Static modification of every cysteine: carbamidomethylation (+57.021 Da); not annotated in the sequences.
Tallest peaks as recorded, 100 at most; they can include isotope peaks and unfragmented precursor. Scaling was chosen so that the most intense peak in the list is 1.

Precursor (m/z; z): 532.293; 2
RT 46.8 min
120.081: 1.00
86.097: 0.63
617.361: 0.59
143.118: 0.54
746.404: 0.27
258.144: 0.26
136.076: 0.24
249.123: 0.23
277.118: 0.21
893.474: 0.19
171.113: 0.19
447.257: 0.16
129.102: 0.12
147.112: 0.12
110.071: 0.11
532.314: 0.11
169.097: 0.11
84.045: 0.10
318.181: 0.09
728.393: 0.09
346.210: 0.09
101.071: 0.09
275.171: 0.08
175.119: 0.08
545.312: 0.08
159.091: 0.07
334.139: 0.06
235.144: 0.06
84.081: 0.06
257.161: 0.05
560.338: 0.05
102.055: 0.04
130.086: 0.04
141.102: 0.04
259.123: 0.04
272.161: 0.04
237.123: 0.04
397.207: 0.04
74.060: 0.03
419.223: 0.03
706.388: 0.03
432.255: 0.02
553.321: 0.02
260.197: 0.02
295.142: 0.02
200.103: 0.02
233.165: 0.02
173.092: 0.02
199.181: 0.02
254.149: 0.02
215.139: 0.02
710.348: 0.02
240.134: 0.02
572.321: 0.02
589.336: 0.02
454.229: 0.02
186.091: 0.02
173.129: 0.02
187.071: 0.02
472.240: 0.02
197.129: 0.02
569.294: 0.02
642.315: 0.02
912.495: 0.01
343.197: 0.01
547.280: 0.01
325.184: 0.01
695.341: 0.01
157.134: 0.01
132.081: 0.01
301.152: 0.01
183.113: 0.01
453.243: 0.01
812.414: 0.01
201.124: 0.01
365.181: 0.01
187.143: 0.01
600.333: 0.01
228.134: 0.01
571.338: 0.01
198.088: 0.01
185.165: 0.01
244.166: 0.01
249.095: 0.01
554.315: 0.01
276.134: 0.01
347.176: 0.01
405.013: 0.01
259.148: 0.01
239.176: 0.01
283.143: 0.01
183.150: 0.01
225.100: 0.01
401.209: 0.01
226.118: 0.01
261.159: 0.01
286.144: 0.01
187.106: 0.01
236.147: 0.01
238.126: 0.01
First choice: GLFEGLTAQK 99%
Mods: none
Elemental formula: C48H78N12O15
Monoisotopic mass: 1062.5710 Da
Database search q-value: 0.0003
Measured neutral mass: 1062.571 Da
Termini: one end was not made by the enzyme
Residues the ladder does not order: G1-L2
Annotation: 74.06 is Imm-T, 84.05 is Imm-E-H2O, 84.08 is Imm-K-NH3, 86.10 is Imm-L/I, 101.07 is Imm-Q, 102.06 is Imm-E, 120.08 is Imm-F, 129.10 is y1-H2O, 130.09 is y1-NH3, 143.12 is a2, 147.11 is y1, 171.11 is b2, 173.09 is internal-TA, 187.07 is internal-EG, 187.14 is internal-LT-CO, 197.13 is internal-LT-H2O, 200.10 is internal-AQ, 215.14 is internal-LT, 233.17 is internal-LF-CO, 249.12 is internal-FE-CO, 257.16 is y2-H2O, 258.14 is y2-NH3, 259.15 is y2-NH3 isotope, 261.16 is internal-LF, 272.16 is y5-NH3++, 275.17 is y2, 277.12 is internal-FE, 301.15 is internal-TAQ, 318.18 is b3, 334.14 is internal-FEG, 343.20 is internal-GLTA, 346.21 is y3, 447.26 is y4, 560.34 is y5, 600.33 is y6-NH3, 617.36 is y6, 728.39 is y7-H2O, 746.40 is y7, 893.47 is y8

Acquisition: The biological source of the sample is Sordaria macrospora. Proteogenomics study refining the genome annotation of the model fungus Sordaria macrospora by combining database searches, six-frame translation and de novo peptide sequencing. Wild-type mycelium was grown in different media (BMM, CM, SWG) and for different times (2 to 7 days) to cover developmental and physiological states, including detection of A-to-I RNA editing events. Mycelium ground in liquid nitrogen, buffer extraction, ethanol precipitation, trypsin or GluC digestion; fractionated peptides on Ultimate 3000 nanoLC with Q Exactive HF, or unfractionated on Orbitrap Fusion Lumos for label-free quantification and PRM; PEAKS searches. Conditions of this sample: strain: R19027 (wild type); genotype: wild type; genome: PRJNA391581; material: mycelium; time: 7 days; medium: BMM liquid medium; method: trypsin digestion, pH 8. The enzyme used for digestion was trypsin.